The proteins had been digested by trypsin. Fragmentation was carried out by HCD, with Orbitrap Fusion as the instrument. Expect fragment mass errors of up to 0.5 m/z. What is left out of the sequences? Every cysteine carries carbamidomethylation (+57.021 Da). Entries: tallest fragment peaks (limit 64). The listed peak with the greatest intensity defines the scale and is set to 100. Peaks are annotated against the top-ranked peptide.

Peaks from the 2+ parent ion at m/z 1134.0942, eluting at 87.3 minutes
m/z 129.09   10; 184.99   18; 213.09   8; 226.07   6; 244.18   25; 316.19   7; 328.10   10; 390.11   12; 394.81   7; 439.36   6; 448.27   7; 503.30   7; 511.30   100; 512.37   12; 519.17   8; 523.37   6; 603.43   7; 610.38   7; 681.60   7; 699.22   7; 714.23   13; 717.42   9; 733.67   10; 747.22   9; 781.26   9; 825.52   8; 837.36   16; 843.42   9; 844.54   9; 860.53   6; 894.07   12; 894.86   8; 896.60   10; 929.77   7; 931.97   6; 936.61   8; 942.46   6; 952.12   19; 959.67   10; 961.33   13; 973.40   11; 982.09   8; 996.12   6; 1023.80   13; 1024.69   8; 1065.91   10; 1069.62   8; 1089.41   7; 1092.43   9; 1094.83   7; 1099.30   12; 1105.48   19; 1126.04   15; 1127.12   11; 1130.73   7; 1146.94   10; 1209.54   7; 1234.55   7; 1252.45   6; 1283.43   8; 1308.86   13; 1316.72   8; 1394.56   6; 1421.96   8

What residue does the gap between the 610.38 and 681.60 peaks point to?
Taking the difference yields 71.22, in agreement with alanine (A), residue mass 71.04.

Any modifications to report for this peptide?
Modifications to report: none.

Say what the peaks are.
244.18 = y(2), 511.30 = y(5), 610.38 = y(6), 681.60 = y(7), 837.36 = y(9), 1023.80 = y(11), 1094.83 = y(12), 1209.54 = y(13), 1308.86 = y(14), 1421.96 = y(15), 213.09 = b(2), 328.10 = b(3), 717.42 = b(6), 959.67 = b(8), 129.09 = y(1)-H2O, 226.07 = y(2)-H2O, 503.30 = y(11)-H2O^2, 439.36 = b(4)-H2O, 699.22 = b(6)-H2O, 942.46 = b(8)-NH3, 184.99 = a(2), 512.37 = y(5) isotope, 1024.69 = y(11) isotope

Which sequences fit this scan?
1. LVDEPYEIVDAADGVAVPVAPK: confident, 99%